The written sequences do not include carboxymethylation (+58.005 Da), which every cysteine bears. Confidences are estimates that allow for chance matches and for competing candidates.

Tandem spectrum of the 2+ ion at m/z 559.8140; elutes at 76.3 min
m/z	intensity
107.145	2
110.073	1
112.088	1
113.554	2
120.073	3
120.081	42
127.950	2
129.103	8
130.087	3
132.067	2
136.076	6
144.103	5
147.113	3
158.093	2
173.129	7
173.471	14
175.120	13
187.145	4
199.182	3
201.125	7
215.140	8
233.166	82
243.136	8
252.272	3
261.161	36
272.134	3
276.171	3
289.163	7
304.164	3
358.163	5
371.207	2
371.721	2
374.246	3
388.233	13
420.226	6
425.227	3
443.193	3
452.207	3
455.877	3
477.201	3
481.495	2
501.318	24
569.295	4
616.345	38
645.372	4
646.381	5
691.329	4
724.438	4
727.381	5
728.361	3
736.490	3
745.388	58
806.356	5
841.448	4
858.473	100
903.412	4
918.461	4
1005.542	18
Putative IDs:
1. LFLEDIVNR, probability 0.99
Modified residues: none; Monoisotopic mass: 1117.6132 Da; Explained intensity: 77%; Bond coverage: 8 of 8; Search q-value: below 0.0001; Organism: Mus musculus; Measured neutral mass: 1117.613 Da; Order not fixed by the main ion series: none
Assignments: 858.473 is y_7; 233.166 is a_2; 745.388 is y_6; 120.081 is imm F; 616.345 is y_5; 261.161 is b_2; 501.318 is y_4; 1005.542 is y_8; 388.233 is y_3; 175.120 is y_1; 243.136 is internal LE; 215.140 is internal LE-28; 289.163 is y_2; 727.381 is y_6-18; 358.163 is internal LED; 841.448 is y_7-17; 374.246 is b_3; 728.361 is y_6-17; 272.134 is y_2-17; 371.207 is y_3-17; 158.093 is y_1-17; 112.088 is imm R-17

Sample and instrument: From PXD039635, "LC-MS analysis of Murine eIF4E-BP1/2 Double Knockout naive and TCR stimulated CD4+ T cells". This one is from Mus musculus. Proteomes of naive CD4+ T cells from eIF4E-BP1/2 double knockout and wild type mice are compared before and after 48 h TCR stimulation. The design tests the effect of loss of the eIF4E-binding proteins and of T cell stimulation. Sample details: material: CD4+ T cells. Cleavage enzyme: trypsin. Acquired on Orbitrap Fusion.